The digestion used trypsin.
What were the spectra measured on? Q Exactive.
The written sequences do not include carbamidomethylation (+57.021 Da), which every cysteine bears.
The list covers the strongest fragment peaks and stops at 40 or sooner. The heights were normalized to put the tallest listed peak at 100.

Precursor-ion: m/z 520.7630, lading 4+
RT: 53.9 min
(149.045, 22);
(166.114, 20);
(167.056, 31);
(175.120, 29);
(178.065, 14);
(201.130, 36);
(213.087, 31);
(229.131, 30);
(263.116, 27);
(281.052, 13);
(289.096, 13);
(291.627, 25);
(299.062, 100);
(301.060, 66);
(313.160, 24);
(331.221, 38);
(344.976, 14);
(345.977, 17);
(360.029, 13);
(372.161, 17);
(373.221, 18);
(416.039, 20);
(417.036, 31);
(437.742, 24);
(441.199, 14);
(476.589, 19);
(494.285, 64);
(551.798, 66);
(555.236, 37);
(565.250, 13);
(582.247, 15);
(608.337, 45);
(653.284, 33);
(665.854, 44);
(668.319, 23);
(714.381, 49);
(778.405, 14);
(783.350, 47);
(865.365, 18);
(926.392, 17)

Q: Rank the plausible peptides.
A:
#1 CQVHGAPDIDIESLVDRR [almost certain]

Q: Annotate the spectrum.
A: y2(2+) at 166.114, y1 at 175.120, int. PD at 213.087, b4(2+) at 263.116, b2 at 289.096, b5(2+) at 291.627, y2 at 331.221, y6(2+) at 373.221, y7(2+) at 437.742, int. PDID at 441.199, y12(3+) at 476.589, y8(2+) at 494.285, y9(2+) at 551.798, b5 at 582.247, y10(2+) at 608.337, b6 at 653.284, y11(2+) at 665.854, y12(2+) at 714.381, y14(2+) at 778.405, b8 at 865.365